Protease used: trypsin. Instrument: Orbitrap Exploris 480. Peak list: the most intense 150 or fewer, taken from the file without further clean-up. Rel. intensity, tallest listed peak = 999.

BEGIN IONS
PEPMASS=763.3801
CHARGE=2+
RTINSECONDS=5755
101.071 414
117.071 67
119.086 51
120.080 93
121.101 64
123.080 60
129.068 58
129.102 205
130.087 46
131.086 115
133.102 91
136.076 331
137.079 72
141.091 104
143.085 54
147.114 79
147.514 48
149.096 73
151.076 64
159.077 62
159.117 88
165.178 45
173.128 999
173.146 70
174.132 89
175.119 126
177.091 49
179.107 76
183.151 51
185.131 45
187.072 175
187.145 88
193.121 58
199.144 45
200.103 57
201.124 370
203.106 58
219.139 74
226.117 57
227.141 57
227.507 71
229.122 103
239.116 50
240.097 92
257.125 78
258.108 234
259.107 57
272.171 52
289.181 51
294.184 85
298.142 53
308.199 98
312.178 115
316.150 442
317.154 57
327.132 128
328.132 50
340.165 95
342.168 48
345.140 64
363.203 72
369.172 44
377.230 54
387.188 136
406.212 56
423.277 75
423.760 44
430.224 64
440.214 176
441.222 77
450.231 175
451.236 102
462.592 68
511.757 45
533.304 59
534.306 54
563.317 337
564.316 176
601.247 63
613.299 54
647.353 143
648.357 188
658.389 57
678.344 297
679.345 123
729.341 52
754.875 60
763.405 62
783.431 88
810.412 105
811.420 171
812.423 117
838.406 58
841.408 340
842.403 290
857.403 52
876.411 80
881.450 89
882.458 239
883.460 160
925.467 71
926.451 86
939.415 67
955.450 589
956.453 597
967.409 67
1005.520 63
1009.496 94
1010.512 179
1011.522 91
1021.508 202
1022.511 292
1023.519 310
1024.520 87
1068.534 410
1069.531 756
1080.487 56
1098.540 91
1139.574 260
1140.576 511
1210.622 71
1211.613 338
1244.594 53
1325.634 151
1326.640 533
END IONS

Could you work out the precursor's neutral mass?
The neutral mass is 1524.746 Da, from (m/z − 1.00728) × 2.

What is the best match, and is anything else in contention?
SIDAALNYDISTSR (near certain)

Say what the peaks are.
136.076: imm(Y)
137.079: imm(Y) iso1
173.128: a2+
174.132: a2+ iso1
175.119: y1+
201.124: b2+
258.108: internal-DAA
298.142: b3-H2O+
316.150: b3+
317.154: b3+ iso1
363.203: y3+
387.188: b4+
440.214: b5-H2O+
450.231: y4+
451.236: y4+ iso1
563.317: y5+
564.316: y5+ iso1
678.344: y6+
679.345: y6+ iso1
754.875: parent-NH3++
841.408: y7+
955.450: y8+
956.453: y8+ iso1
1068.534: y9+
1139.574: y10+
1325.634: y12+

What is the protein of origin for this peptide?
ABC1 family protein MCP2 (MCP2, Q06567), residues 429 to 442.

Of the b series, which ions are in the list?
b2, b3 and b4.

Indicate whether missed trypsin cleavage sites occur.
No missed sites.